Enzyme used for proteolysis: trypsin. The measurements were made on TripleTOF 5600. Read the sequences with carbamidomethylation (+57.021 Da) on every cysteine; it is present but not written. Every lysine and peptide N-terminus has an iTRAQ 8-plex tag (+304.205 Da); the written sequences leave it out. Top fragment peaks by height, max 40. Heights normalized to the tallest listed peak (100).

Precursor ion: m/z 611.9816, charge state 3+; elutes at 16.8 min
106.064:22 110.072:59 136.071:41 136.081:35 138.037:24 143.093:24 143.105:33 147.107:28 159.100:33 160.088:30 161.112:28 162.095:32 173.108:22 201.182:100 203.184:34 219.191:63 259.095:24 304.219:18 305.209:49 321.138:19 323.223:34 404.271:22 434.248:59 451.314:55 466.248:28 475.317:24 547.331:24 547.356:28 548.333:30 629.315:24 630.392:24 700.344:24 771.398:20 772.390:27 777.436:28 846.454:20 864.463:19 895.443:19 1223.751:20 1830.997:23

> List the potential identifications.
ELTESAQAAYYQR (0.99)

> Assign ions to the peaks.
434.248 b1; 466.248 y3; 777.436 b4; 547.331 b2; 700.344 y5; 629.315 y4; 846.454 b5-H2O; 864.463 b5

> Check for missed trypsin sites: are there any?
No.

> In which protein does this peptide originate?
non-specific serine/threonine protein kinase (Ahy_A03g012285, A0A445DSZ7), residues 267 to 279; number of other genes with the same peptide: 1.